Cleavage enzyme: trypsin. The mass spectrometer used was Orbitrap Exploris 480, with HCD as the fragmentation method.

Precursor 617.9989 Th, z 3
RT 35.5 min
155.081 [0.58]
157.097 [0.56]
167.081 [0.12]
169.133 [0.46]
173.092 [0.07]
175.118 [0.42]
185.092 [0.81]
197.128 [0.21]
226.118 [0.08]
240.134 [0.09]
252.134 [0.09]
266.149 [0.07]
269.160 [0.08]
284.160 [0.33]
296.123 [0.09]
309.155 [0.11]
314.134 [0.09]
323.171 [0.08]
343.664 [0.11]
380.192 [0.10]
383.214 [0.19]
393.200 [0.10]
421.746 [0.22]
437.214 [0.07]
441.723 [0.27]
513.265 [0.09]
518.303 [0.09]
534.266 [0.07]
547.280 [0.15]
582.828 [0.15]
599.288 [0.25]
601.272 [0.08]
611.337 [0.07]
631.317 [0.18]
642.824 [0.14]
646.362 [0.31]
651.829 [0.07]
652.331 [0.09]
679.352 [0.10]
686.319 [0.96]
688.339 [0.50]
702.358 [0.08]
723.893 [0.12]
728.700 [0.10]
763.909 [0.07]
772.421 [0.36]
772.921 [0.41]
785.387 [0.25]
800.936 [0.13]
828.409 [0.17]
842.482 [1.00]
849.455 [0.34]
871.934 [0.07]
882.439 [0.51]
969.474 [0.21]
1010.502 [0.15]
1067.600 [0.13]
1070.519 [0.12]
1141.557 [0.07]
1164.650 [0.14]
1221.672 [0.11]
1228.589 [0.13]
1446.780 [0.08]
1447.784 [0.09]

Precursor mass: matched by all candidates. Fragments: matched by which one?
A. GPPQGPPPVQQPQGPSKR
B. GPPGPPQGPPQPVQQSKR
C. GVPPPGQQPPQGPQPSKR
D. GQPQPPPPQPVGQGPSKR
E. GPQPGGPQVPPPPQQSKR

B: GPPGPPQGPPQPVQQSKR. The matched b and y ions number 11 for A, 23 for B, 2 for C, 2 for D and 7 for E.

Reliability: 0.95
Fragment annotation: 155.08 b2 | 169.13 internal-PV-CO | 175.12 y1 | 197.13 internal-PV | 226.12 internal-PQ | 252.13 b3 | 309.16 b4 | 323.17 internal-PPQ | 380.19 internal-GPPQ | 421.75 y7++ | 518.30 y4 | 534.27 internal-PGPPQG | 582.83 y10++ | 611.34 y11++ | 631.32 b7 | 646.36 y5 | 688.34 b8 | 723.89 y13++ | 763.91 y14-NH3++ | 772.42 y14++ | 772.92 y14++ 13C | 785.39 b9 | 800.94 y15++ | 842.48 y7 | 849.46 y16++ | 882.44 b10 | 1010.50 b11 | 1067.60 y9 | 1164.65 y10 | 1221.67 y11 | 1446.78 y13 | 1447.78 y13 13C